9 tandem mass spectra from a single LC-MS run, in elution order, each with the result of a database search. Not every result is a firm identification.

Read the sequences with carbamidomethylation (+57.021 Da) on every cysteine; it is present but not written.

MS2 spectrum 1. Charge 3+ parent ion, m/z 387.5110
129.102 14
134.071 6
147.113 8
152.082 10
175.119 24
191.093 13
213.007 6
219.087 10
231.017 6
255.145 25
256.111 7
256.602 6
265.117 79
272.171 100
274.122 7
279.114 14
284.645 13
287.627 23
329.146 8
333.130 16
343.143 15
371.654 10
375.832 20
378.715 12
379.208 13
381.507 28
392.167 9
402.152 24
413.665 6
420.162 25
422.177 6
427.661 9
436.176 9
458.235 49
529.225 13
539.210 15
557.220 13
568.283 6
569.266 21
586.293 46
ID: [Acetyl]-HGNSHQGEPR
ID confidence: 40%
Other contenders: none in contention
What each peak is: 152.082 a1; 175.119 y1; 219.087 b2-18; 255.145 y2-17; 272.171 y2; 279.114 b5-18(2+); 284.645 y5-18(2+); 333.130 b3-18; 343.143 b6-18(2+); 371.654 b7-18(2+); 381.507 parent-18(3+); 420.162 b4-18; 436.176 b8-18(2+); 458.235 y4; 557.220 b5-18; 568.283 y5-18; 569.266 y5-17; 586.293 y5

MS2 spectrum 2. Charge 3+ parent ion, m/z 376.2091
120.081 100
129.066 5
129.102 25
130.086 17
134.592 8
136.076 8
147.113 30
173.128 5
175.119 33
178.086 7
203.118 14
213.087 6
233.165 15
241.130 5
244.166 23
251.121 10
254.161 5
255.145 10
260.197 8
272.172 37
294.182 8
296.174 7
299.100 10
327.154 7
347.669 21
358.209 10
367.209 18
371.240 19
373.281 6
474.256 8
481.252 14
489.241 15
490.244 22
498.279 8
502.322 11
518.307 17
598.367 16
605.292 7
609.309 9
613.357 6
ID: [Acetyl]-RPANQFVPR
ID confidence: 85%
Other contenders: none in contention
What each peak is: 120.081 immonium F; 175.119 y1; 241.130 b4(2+); 254.161 y2-18; 255.145 y2-17; 272.172 y2; 296.174 b2; 367.209 b3; 371.240 y3; 481.252 b4; 518.307 y4; 609.309 b5

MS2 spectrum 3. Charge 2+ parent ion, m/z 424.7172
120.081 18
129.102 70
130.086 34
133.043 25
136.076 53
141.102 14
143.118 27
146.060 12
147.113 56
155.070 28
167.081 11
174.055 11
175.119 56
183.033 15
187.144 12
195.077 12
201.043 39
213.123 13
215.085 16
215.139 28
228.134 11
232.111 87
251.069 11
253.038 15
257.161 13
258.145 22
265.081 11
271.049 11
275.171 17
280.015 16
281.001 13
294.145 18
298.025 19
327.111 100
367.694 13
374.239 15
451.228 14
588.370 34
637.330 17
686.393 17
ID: NPSVNW[Trp->Kynurenin]K
ID confidence: 30%
Other contenders: NPSM[Oxidation]KQK (prob. 10%)
More than one peptide fits the precursor and some of the fragments.
What each peak is for the leading candidate: 129.102 y1-18; 130.086 y1-17; 147.113 y1; 195.077 b2-17; 367.694 y6(2+); 451.228 y3; 637.330 y5

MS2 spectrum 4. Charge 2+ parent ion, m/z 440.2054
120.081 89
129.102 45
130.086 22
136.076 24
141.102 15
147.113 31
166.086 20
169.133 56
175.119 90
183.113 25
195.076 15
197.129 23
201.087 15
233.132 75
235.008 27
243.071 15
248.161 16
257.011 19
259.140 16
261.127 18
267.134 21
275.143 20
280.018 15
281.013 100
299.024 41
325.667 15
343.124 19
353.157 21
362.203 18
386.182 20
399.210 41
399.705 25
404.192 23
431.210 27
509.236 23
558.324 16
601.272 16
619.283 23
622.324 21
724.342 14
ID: M[Oxidation]LTNHTF
ID confidence: 60%
Other contenders: none in contention
What each peak is: 120.081 immonium F; 166.086 y1; 197.129 b2-64; 233.132 a2; 261.127 b2; 267.134 y2; 353.157 internal TNH; 386.182 y3-18; 404.192 y3; 601.272 y5-18; 619.283 y5

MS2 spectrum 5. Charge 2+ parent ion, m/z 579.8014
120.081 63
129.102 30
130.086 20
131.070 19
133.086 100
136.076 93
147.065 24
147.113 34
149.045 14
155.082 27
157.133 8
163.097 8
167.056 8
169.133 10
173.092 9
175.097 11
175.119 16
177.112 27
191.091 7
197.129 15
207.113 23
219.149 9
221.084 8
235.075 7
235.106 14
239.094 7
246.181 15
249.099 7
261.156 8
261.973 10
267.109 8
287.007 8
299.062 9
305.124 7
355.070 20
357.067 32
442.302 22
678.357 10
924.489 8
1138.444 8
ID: YAFVNW[Trp->Kynurenin]INK
ID confidence: 65%
Other contenders: none in contention
What each peak is: 120.081 immonium F; 129.102 y1-18; 130.086 y1-17; 136.076 immonium Y; 147.113 y1; 207.113 a2; 235.106 b2; 261.156 y2; 678.357 y5; 924.489 y7

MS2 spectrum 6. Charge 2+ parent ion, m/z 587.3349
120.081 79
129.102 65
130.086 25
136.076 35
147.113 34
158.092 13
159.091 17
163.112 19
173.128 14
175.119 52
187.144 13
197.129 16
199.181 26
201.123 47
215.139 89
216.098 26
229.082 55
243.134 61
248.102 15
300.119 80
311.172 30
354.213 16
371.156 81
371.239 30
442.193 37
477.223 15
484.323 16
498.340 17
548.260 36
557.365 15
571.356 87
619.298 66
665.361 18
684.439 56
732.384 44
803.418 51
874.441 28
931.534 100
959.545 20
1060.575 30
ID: LEGW[Trp->Kynurenin]LSLPVR
ID confidence: 90%
Other contenders: none in contention
What each peak is: 158.092 y1-17; 159.091 immonium W; 175.119 y1; 215.139 a2; 243.134 b2; 354.213 y3-17; 371.239 y3; 484.323 y4; 571.356 y5; 684.439 y6; 931.534 y8; 1060.575 y9

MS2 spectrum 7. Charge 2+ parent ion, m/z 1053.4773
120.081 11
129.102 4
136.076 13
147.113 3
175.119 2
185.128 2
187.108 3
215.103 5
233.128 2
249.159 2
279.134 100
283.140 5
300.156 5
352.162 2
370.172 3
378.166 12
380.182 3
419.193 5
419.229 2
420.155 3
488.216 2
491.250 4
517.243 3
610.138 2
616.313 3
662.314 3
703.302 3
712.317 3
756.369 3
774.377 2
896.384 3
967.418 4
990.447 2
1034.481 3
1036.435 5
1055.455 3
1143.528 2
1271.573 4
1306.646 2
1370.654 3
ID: LADFGSASM[Oxidation]ASPANSFVGTPY
ID confidence: 90%
Other contenders: none in contention
What each peak is: 120.081 immonium F; 136.076 immonium Y; 185.128 b2; 279.134 y2; 283.140 internal PAN; 300.156 b3; 370.172 internal SPAN; 380.182 y3; 419.193 y4-18; 517.243 internal PANSF; 616.313 internal PANSFV; 662.314 b7; 896.384 b9; 967.418 b10; 990.447 b11-64; 1036.435 b11-18

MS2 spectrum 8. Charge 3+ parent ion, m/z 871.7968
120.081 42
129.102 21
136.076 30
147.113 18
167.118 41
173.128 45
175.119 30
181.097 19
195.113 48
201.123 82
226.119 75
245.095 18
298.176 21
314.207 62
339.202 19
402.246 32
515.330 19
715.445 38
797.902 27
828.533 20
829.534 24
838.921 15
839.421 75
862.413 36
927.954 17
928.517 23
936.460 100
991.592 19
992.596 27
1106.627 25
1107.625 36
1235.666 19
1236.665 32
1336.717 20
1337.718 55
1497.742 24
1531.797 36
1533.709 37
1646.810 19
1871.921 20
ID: SLLLTTIPQIGSTEW[Dioxidation]SETLHNLK
ID confidence: 30%
Other contenders: none in contention
What each peak is: 129.102 y1-18; 147.113 y1; 173.128 a2; 201.123 b2; 314.207 b3; 339.202 internal IPQ; 927.954 y16-17(2+); 936.460 y16(2+); 1533.709 y13; 1646.810 y14; 1871.921 y16

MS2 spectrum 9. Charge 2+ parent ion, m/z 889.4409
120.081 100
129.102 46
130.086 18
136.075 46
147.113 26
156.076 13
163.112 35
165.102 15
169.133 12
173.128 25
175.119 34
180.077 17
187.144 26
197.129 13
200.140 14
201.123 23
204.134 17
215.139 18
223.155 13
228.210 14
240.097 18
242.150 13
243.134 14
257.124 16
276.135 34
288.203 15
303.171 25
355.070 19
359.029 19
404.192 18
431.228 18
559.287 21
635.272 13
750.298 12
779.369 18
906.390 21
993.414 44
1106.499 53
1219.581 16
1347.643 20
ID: [Acetyl]-LFQQILSGVDYCHR
ID confidence: 85%
Other contenders: none in contention
What each peak is: 120.081 immonium F; 136.075 immonium Y; 173.128 internal LS-28; 175.119 y1; 201.123 internal LS; 242.150 internal QI; 257.124 internal QQ; 276.135 internal FQ; 303.171 b2; 404.192 internal FQQ; 431.228 b3; 559.287 b4; 635.272 y4; 750.298 y5; 906.390 y7; 993.414 y8; 1106.499 y9; 1219.581 y10; 1347.643 y11

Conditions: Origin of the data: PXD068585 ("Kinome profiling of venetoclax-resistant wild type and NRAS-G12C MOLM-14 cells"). Sample organism: Homo sapiens. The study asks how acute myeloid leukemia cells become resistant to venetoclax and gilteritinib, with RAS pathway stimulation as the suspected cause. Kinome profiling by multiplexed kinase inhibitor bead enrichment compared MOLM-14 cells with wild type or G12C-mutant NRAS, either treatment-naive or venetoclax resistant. Sample conditions: strain: MOLM-14; material: cells; genotype: NRAS G12C; extract: multiplexed kinase inhibitor bead enrichment. For digestion, trypsin was used. Note that the data were acquired on Q Exactive HF with HCD fragmentation.